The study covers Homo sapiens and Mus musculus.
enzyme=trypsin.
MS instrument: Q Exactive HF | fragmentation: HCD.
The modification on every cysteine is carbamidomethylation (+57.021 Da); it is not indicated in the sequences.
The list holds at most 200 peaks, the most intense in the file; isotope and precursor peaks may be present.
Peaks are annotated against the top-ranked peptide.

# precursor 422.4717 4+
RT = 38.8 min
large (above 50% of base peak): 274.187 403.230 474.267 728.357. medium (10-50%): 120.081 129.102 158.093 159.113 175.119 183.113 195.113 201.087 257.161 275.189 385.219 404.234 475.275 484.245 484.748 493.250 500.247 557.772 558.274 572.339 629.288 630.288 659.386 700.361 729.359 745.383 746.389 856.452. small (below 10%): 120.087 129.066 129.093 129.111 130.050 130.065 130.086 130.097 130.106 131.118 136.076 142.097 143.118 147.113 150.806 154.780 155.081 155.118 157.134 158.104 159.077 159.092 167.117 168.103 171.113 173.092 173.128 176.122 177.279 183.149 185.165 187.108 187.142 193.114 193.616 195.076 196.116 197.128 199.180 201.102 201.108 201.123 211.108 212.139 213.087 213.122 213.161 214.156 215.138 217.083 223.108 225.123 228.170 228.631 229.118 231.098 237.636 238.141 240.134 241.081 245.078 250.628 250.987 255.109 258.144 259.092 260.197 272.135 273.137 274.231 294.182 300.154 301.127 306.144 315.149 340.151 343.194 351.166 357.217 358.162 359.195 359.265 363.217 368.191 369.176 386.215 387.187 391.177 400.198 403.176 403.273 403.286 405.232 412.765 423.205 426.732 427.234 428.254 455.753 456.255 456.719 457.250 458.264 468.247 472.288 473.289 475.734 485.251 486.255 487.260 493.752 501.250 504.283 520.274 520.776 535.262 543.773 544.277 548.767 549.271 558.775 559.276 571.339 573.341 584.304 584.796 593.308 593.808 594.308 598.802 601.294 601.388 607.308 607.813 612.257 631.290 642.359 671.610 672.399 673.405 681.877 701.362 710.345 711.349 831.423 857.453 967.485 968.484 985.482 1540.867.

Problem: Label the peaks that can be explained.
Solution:
ion	m/z
VA-CO internal	143.118
y1-NH3	158.093
VA internal	171.113
AE-CO internal	173.092
y1	175.119
y1 iso1	176.122
b3 2+	193.114
b3 2+ iso1	193.616
AE internal	201.087
LD-CO internal	201.123
DE-CO internal	217.083
VK internal	228.170
y4-H2O 2+	228.631
LD internal	229.118
EQ[Deamidated]-CO internal	231.098
y4 2+	237.636
y4 2+ iso1	238.141
KE-H2O internal	240.134
EQ[Deamidated]-H2O internal	241.081
DE internal	245.078
b4 2+	250.628
b2-NH3	255.109
y2-NH3	257.161
KE internal	258.144
EQ[Deamidated] internal	259.092
b2	272.135
b2 iso1	273.137
y2	274.187
y2 iso1	275.189
Q[Deamidated]VA internal	300.154
b5-H2O 2+	306.144
b5 2+	315.149
LDE-H2O internal	340.151
LDE internal	358.162
b3-NH3	368.191
KEQ[Deamidated]-H2O internal	369.176
b3	385.219
KEQ[Deamidated] internal	387.187
y3	403.230
y3 iso1	404.234
y4-H2O	456.255
y4	474.267
y4 iso1	475.275
b8-H2O 2+	484.245
b8-H2O 2+ iso1	484.748
b8-H2O 2+ iso2	485.251
EVKE internal	486.255
EVKE internal iso1	487.260
b8 2+	493.250
b8 2+ iso1	493.752
b4	500.247
b4 iso1	501.250
b9-H2O 2+	548.767
b9-H2O 2+ iso1	549.271
b9 2+	557.772
b9 2+ iso1	558.274
b9 2+ iso2	558.775
b9 2+ iso3	559.276
a5	601.294
b10 2+	607.308
b10 2+ iso1	607.813
b5-NH3	612.257
b5	629.288
b5 iso1	630.288
b5 iso2	631.290
a6	700.361
a6 iso1	701.362
b6-H2O	710.345
b6-H2O iso1	711.349
b6	728.357
b6 iso1	729.359
y7	831.423
b7	856.452
b7 iso1	857.453
b8-H2O	967.485
b8-H2O iso1	968.484

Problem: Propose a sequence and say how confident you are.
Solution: DRLDEVKEQ[Deamidated]VAEVR
Probability: 0.99
Other possibilities: none

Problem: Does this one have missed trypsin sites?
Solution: Count: 2. Location: after R2 and K7.

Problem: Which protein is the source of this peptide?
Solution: Apolipoprotein E (APOE, P02649, Homo sapiens), residues 245 to 258.